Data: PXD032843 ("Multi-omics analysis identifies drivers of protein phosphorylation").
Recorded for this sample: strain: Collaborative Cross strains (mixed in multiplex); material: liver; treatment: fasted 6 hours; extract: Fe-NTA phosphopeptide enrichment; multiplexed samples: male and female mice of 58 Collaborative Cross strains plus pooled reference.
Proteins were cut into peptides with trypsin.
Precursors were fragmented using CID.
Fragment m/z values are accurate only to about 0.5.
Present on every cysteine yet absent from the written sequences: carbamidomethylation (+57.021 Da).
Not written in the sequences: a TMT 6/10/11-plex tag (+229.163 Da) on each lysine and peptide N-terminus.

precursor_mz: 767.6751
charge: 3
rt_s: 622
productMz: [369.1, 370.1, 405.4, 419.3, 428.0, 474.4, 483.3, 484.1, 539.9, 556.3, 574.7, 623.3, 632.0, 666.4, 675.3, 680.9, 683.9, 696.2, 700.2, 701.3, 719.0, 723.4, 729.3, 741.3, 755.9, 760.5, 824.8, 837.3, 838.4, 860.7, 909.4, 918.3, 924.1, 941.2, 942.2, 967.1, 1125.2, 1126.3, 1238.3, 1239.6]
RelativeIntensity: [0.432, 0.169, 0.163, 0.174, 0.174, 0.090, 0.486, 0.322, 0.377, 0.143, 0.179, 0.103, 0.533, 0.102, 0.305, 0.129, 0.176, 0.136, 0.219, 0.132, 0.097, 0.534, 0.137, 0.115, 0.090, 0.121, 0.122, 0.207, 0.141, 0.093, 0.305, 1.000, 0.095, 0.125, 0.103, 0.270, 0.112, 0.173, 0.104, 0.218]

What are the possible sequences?
ASPASGHQLS[+79.9663]DQEEADHGR
Estimated confidence: secure, 98%

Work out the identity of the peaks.
ion	m/z
y3	369.1
y8	941.2
b4	556.3
b6	700.2
b7	837.3
b7^2	419.3
b8^2	483.3
b9^2	539.9
b10^2	623.3
b11^2	680.9
b15^2	909.4
b16^2	967.1
b10-98^2	574.7
b11-98^2	632.0
b12-98^2	696.2
b13-98^2	760.5
b15-98^2	860.7
b16-98^2	918.3
y12-98^2 or y6	683.9
b7 13C	838.4

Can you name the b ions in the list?
b4, b6, b7, b8, b9, b10, b11, b15 and b16.

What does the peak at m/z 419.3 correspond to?
m/z 419.3 = b7^2; the first 7 residues (ASPASGH), charge 2+.

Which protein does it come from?
Tight junction protein ZO-3 (Tjp3, Q9QXY1), residues 102 to 120.